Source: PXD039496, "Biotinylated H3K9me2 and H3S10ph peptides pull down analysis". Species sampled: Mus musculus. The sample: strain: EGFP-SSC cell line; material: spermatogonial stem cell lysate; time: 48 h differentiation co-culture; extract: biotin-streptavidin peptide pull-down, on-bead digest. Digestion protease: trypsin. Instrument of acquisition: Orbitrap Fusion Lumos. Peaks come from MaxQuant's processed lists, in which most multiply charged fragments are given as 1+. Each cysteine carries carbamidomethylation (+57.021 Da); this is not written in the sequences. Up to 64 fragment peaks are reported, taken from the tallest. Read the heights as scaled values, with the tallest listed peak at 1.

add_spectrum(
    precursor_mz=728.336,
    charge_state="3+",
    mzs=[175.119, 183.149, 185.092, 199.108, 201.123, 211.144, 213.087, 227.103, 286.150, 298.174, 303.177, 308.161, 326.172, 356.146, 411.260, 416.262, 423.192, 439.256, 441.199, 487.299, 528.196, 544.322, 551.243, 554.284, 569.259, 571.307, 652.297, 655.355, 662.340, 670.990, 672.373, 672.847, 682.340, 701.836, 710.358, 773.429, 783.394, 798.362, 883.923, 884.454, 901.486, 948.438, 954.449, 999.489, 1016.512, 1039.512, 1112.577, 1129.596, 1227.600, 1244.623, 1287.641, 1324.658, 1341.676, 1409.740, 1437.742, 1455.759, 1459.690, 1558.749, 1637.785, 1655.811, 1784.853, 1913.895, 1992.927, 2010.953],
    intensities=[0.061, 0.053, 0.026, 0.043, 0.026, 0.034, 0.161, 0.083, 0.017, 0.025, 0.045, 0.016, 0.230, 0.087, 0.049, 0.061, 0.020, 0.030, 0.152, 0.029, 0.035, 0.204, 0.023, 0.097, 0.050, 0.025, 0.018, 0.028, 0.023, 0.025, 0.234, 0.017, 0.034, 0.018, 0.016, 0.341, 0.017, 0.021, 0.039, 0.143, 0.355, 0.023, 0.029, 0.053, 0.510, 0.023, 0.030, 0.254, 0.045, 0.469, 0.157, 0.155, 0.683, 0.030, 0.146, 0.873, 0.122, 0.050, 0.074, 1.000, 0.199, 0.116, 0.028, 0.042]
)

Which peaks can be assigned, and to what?
- 175.119: y1
- 308.161: internal EPV-H2O
- 326.172: internal EPV
- 356.146: internal PEE
- 528.196: b5
- 670.990: y17+++
- 701.836: y11++
- 883.923: y15-H2O++
- 948.438: y16-H2O++
- 1287.641: y10
- 1459.690: y12
- 1558.749: y13
- 1637.785: y14-H2O
- 1655.811: y14
- 1784.853: y15
- 1913.895: y16
- 1992.927: y17-H2O
- 2010.953: y17

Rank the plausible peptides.
#1 GDPEEPVGDSQLGQWRPCR: 0.99